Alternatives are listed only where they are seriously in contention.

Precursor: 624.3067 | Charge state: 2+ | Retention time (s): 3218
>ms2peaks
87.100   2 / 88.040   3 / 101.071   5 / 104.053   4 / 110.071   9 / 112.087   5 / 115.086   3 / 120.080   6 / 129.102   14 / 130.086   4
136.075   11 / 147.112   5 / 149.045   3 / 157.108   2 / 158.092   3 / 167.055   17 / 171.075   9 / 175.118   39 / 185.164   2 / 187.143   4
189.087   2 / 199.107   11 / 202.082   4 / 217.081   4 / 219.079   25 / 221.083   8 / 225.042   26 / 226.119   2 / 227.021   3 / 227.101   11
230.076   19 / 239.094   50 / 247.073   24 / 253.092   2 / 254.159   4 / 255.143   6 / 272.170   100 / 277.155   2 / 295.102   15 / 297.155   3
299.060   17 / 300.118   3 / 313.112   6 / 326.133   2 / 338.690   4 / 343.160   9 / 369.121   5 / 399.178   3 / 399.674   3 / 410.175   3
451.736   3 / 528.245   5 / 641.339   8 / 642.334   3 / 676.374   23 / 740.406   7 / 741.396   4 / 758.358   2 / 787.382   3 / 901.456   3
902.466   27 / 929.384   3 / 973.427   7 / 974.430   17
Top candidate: DMVPEPYIQR
Confidence: high
Modifications: none
Monoisotopic mass: 1246.6016 Da
Matched intensity: 28%
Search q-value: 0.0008
Source protein: Vitamin B12-dependent ribonucleotide reductase (nrdJ, A0A0K2GCN6)
Protein positions: 340-349
Taxon: Nitrospira moscoviensis
Precursor neutral mass: 1246.599 Da
Residues the ladder does not order: D1-M2, P4-E5, P6-Q9
Explained peaks:
- 175.118: y1
- 902.466: y7
- 219.079: a2
- 247.073: b2
- 676.374: y5
- 136.075: imm Y
- 101.071: imm Q
- 112.087: imm R-NH3
- 338.690: y5++
- 104.053: imm M
- 451.736: y7++
- 158.092: y1-NH3
- 88.040: a1
- 157.108: y1-H2O

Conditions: Sample origin: Nitrospira moscoviensis. Sample conditions: run type: fraction series; strain: M-1; genome: NZ_CP011801.1; material: cells; medium: NOB mineral salts medium with nitrite; setting: membrane bioreactor, steady state; extract: soluble protein fraction, high pH reversed-phase fractionated; fraction: high pH fraction 3. The protein sample was treated with trypsin for digestion. Source instrument: Q Exactive.